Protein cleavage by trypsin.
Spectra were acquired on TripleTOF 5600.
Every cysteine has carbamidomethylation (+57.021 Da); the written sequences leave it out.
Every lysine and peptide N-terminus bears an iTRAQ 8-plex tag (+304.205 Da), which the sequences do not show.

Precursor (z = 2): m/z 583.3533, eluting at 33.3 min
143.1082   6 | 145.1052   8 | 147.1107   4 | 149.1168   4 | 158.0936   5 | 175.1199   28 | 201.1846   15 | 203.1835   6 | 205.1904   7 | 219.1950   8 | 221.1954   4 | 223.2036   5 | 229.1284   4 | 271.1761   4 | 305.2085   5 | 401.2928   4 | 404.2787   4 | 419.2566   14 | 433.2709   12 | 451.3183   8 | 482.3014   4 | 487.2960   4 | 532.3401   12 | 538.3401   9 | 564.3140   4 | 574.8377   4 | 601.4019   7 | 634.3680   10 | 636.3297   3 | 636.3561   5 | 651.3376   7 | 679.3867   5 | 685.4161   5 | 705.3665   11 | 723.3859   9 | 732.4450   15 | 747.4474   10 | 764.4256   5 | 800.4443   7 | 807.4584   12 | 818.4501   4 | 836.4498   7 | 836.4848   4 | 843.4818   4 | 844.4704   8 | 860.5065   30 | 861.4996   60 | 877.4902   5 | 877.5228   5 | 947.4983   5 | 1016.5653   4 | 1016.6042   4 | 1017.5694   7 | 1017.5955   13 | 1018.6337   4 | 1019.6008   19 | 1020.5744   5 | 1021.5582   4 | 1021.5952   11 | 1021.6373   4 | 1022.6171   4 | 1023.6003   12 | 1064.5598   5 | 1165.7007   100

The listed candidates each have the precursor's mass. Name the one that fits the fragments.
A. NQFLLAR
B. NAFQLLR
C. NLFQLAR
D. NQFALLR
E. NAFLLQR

Select C (NLFQLAR). b and y ions matched: 4 for A, 4 for B, 7 for C, 4 for D and 3 for E.

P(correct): 0.90
Next best: QMSLLLR at M+1 0.05
Assigned peaks, assuming the first: 158.0936 [y1-NH3+]; 175.1199 [y1+]; 229.1284 [y2-NH3+]; 419.2566 [b1+]; 487.2960 [y4+]; 532.3401 [b2+]; 574.8377 [prec-NH3++]; 634.3680 [y5+]; 747.4474 [y6+]; 807.4584 [b4+]; 1165.7007 [prec+]